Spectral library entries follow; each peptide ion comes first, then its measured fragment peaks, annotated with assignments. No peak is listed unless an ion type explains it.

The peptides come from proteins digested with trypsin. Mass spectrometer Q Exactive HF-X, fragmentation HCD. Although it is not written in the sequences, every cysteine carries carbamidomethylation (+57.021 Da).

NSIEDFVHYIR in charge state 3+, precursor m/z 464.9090
102.057,883 [immonium E] 110.073,2499 [immonium H] 120.083,4167 [immonium F] 136.078,450 [immonium Y]
173.131,4741 [int(SI-CO)] 174.090,4500 [a2] 175.122,2725 [y1] 183.115,1799 [int(SI-H2O)]
184.074,1284 [b2-H2O] 185.058,685 [b2-NH3] 201.126,1832 [int(SI)] 202.085,3320 [b2]
215.142,1996 [int(IE-CO)] 227.069,448 [int(ED-H2O)] 235.111,1022 [int(DF-CO)] 243.138,1204 [int(IE)]
245.080,1472 [int(ED)] 263.105,595 [int(DF)] 288.207,1880 [y2] 294.670,4429 [y4++]
297.160,746 [b3-H2O] 315.170,748 [b3] 335.689,527 [y5-NH3++] 344.205,1300 [y5++]
358.165,967 [int(IED)] 374.142,662 [int(EDF-H2O)] 392.151,1749 [int(EDF)] 417.741,2605 [y6++]
451.273,6118 [y3] 475.254,4216 [y7++] 530.771,7974 [y8-H2O++] 539.777,7334 [y8++]
571.308,534 [y4-NH3] 588.334,10000 [y4] 596.321,1624 [y9++] 639.831,634 [y10++]
640.337,656 [y10++ 13C] 687.403,3101 [y5] 834.473,1714 [y6] 949.499,2778 [y7]
1060.526,464 [y8-H2O] 1078.543,2028 [y8]
Assignment confidence: 0.99